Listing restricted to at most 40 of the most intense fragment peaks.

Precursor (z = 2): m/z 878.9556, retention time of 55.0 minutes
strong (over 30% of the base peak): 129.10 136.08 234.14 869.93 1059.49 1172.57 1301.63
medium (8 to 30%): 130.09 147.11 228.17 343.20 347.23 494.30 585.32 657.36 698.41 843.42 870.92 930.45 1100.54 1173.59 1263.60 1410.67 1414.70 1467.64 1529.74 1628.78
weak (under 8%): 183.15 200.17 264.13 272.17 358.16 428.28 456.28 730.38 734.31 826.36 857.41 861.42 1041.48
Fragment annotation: 147.11 y(1)+ +K | 234.14 y(2)+ +S | 347.23 y(3)+ +L | 494.30 y(4)+ +F | 657.36 y(5)+ +Y | 843.42 y(7)+ +GE | 930.45 y(8)+ +S | 1059.49 y(9)+ +E | 1172.57 y(10)+ +I | 1301.63 y(11)+ +E | 1414.70 y(12)+ +L | 1529.74 y(13)+ +D | 1628.78 y(14)+ +V | 228.17 b(2)+ +KV | 343.20 b(3)+ +D | 456.28 b(4)+ +L | 585.32 b(5)+ +E | 698.41 b(6)+ +I | 1100.54 b(10)+ | 1263.60 b(11)+ +Y | 1410.67 b(12)+ +F | 129.10 y(1)-H2O+ | 130.09 y(1)-NH3+ | 1041.48 y(9)-H2O+ | 200.17 a(2)+ | 428.28 a(4)+ | 358.16 internal DLE | 136.08 imm. Y
Leading candidate: KVDLEIESGEYFLSK
Confidence: confident, 99%
Chemical formula: C80H125N17O27
Calculated monoisotopic mass: 1755.8931 Da
Precursor mass error: +2.0 ppm
Share of listed intensity explained: 80%
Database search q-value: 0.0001
Source protein: KRR1 small subunit processome component (KRR1, P25586)
Residues: 259-273
Observed mass: 1755.897 Da

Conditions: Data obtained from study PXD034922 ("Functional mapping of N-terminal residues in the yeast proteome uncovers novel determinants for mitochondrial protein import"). The sample was obtained from Saccharomyces cerevisiae. Sample details: strain: BY4741; material: cells; genotype: NAT3-protein A tagged; treatment: bait Nat3p (NatB); extract: IgG affinity purification of translating ribosomes (sel-TRAP). Protease for the digest: trypsin. Fragment spectra were generated by HCD and measured on Q Exactive.